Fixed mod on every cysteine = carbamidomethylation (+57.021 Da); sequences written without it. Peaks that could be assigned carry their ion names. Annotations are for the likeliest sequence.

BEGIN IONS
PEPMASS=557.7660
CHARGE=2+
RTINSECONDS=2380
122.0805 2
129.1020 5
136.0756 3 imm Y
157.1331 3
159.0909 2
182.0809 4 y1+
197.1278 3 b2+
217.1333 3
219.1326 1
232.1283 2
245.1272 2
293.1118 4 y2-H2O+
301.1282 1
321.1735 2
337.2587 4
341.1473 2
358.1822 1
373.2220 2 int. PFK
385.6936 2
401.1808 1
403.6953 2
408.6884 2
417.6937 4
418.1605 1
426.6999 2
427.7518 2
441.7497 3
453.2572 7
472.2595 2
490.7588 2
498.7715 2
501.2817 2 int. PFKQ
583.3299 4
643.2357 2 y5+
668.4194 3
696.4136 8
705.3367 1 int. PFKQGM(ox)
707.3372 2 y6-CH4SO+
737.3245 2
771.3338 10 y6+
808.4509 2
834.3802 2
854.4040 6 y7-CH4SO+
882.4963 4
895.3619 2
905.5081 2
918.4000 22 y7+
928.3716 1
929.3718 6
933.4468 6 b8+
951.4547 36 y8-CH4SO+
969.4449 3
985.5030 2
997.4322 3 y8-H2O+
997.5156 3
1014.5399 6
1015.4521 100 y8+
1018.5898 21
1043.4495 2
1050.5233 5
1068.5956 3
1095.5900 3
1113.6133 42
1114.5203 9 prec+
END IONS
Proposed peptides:
#1 VPFKQGM(ox)EY: 99%
Molecular formula: C51H75N11O15S
Monoisotopic mass: 1113.5165 Da
Mass error: +0.9 ppm
Share of listed intensity explained: 54%
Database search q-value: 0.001

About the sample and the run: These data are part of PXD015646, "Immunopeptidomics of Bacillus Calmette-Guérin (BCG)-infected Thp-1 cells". Sample conditions: organism: Homo sapiens infected with Mycobacterium bovis BCG; strain: THP-1; material: macrophage-like cells (PMA-differentiated); treatment: infection with BCG-GFP; extract: HLA class I-bound peptides (W6/32 immunoprecipitation); fraction: pooled odd HPLC fractions. The spectra come from peptides that were not subjected to protease digestion. Instrument used: Orbitrap Fusion Lumos.